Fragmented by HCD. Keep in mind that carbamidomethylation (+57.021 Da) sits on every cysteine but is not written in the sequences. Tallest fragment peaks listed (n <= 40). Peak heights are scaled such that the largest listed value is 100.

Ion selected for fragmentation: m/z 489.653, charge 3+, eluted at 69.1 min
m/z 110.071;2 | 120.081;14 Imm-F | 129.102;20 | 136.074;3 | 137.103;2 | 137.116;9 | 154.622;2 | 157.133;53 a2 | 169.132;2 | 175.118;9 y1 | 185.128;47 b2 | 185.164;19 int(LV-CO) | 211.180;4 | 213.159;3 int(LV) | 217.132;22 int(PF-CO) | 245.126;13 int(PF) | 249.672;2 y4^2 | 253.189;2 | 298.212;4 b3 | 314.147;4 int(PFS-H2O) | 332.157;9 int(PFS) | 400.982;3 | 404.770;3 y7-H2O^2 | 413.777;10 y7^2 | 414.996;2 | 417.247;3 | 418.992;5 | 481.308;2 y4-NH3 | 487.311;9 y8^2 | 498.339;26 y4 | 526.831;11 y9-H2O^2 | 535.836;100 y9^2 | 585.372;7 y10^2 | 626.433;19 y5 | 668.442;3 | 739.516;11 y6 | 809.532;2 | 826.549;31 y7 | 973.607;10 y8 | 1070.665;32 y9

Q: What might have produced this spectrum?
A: LALVPFSIKPLLR - 99%

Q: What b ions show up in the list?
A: b2 and b3.

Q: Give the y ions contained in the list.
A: y1, y4, y5, y6, y7, y8, y9 and y10.

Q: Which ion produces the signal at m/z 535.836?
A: The peak at m/z 535.836 comes from y9^2, that is, the last 9 residues (PFSIKPLLR), charge 2+.

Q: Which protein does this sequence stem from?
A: Mitochondrial import receptor subunit TOM34 (TOMM34, Q15785), residues 78 to 90.